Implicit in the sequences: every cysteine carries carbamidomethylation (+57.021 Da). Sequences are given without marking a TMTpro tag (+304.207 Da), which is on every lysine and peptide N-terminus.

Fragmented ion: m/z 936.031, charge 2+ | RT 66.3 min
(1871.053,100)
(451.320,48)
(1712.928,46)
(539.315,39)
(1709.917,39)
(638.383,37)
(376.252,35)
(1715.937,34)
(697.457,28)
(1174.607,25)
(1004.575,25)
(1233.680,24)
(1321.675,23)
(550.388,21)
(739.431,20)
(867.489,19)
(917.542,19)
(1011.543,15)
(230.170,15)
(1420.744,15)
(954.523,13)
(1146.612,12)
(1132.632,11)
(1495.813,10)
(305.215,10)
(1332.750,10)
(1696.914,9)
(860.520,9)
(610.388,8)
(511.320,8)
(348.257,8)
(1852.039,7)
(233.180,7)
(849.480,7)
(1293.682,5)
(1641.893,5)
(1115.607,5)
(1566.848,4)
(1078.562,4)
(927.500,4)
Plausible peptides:
1. AYVTQSGYFVK 0.99
Chemical formula: C76[13C]14H137N15[15N]4O23; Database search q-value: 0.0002; Protein's organism: Rattus norvegicus; Precursor neutral mass: 1870.047 Da
Ions assigned: 305.215 is cleaved tag, 348.257 is a1, 376.252 is b1, 451.320 is y1, 511.320 is a2, 539.315 is b2, 550.388 is y2, 610.388 is a3, 638.383 is b3, 697.457 is y3, 739.431 is b4, 849.480 is b5-H2O, 860.520 is y4, 867.489 is b5, 917.542 is y5, 954.523 is b6, 1004.575 is y6, 1011.543 is b7, 1115.607 is y7-NH3, 1132.632 is y7, 1146.612 is a8, 1174.607 is b8, 1233.680 is y8, 1293.682 is a9, 1321.675 is b9, 1332.750 is y9, 1420.744 is b10, 1495.813 is y10, 1871.053 is precursor

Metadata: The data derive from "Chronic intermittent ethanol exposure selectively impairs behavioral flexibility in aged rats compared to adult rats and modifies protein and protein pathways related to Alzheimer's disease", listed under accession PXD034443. Biological source: Rattus norvegicus. Proteolysis: trypsin. What were the spectra measured on? Q Exactive HF.